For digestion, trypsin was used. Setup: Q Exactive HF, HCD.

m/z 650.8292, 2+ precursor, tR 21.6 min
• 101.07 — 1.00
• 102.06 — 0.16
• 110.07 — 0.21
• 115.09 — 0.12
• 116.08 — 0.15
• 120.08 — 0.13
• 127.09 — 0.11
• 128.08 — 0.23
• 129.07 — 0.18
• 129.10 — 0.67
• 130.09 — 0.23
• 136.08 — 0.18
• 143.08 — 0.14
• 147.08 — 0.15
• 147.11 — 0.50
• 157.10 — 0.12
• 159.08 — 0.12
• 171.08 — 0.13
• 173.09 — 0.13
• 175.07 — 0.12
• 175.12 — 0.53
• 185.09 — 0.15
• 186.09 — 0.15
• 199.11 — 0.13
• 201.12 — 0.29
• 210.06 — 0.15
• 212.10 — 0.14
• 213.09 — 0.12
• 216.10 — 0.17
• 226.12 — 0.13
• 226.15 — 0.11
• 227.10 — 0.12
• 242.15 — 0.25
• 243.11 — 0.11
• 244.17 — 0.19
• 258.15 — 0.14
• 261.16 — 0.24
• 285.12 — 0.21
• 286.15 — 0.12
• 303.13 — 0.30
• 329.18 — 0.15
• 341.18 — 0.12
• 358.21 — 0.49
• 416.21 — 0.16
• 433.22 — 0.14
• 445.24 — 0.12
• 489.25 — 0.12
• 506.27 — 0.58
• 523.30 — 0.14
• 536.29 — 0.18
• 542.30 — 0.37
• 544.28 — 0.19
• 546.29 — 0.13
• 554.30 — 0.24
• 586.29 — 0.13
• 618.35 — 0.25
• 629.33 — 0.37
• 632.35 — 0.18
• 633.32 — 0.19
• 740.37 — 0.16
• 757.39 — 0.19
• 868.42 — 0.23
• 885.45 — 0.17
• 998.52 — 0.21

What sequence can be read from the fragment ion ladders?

A precursor at m/z 650.8292 with charge 2+ means a neutral mass of 1299.644 Da.

y ions: C-terminus first, starting mass water plus a proton (19.018):
y1 147.11: +128.09 = K
y2 261.16: +114.05 = N
y3 358.21: +97.05 = P
y4 445.24: +87.03 = S
y5 542.30: +97.06 = P
y6 629.33: +87.03 = S
y7 757.39: +128.06 = Q
y8 885.45: +128.06 = Q
y9 998.52: +113.07 = L/I
What remains between the final y ion and the whole peptide (MH+)? 302.13 = an unassigned stretch

b ladder (N-terminus first), start = proton (1.007):
b2 175.07: +174.06 = maybe S + S
b3 303.13: +128.06 = Q
b4 416.21: +113.08 = L/I
b5 544.28: +128.07 = Q

Combined: <174.06>QLQQSPSPNK. These steps give only the mass of each gap. Leu and Ile weigh the same, so both are written L.

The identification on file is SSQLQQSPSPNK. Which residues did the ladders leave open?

174.06: SS, 174.064 by calculation
The whole peptide comes to 1299.642 Da, against 1299.644 measured.

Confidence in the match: 0.99
Marked peaks: imm Q = 101.07, y1-H2O = 129.10, y1 = 147.11, y3 = 358.21, y5 = 542.30, y6 = 629.33, b3 = 303.13, y2 = 261.16, y1-NH3 = 130.09, y8-NH3 = 868.42, b3-H2O = 285.12, y9 = 998.52, y7 = 757.39, b5 = 544.28, y8 = 885.45, y7-NH3 = 740.37, b4 = 416.21, a2 = 147.08, internal SQL = 329.18, b2 = 175.07, y3-NH3 = 341.18, y4 = 445.24